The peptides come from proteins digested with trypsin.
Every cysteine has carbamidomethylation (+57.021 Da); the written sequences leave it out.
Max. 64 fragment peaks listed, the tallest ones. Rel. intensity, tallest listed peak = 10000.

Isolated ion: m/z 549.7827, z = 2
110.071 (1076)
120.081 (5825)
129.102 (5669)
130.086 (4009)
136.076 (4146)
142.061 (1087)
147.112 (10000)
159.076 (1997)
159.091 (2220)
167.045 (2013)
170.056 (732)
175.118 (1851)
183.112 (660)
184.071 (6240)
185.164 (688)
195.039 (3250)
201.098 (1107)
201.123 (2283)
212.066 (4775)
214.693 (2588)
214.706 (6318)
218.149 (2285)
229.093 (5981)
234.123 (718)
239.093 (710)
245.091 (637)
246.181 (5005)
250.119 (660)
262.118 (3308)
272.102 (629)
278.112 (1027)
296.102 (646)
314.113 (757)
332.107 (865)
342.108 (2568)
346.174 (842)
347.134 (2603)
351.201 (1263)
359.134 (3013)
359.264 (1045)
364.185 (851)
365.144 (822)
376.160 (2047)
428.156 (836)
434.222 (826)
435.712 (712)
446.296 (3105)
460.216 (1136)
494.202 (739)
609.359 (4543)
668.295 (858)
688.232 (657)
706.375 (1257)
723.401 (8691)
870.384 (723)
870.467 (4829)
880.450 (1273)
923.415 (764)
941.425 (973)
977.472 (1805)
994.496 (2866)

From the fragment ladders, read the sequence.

Precursor record: m/z 549.7827 | charge 2+ | neutral mass 1097.551 Da.

y ions: C-terminus first, starting mass water plus a proton (19.018):
y1 147.112: +128.094 = K
y2 246.181: +99.069 = V
y3 359.264: +113.083 = L/I
y4 446.296: +87.032 = S
y5 609.359: +163.063 = Y
y6 723.401: +114.042 = N
y7 870.467: +147.066 = F
Mass difference, last y ion to MH+: 228.09 = perhaps D + L/I, or E + V, or M + P, or N + N (order unknown)

b ions, from the N-terminus, starting at a proton (1.007):
b2 229.093: +228.086 = perhaps M + P, or N + N (order unknown)
b3 376.160: +147.067 = F

These singly charged ions give only part of the sequence: (228.086 Da)FNYSLVK. L = Leu or Ile.

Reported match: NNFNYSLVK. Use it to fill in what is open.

- NN: calculated 228.086, observed 228.086
Peptide mass: 1097.551 Da (calculated).

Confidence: 99%
Annotated peaks: y(1) 147.112; y(2) 246.181; y(3) 359.264; y(4) 446.296; y(5) 609.359; y(6) 723.401; y(7) 870.467; b(2) 229.093; b(3) 376.160; y(1)-H2O 129.102; y(1)-NH3 130.086; y(6)-NH3 706.375; b(2)-NH3 212.066; b(3)-NH3 359.134; a(2) 201.098; int. SL-H2O 183.112; int. SL 201.123; int. NF-CO 234.123; int. NY-CO 250.119; int. NF 262.118; int. NY 278.112; int. YSL-H2O 346.174; int. NYS-H2O 347.134; int. YSL 364.185; int. NYS 365.144; F immonium 120.081; Y immonium 136.076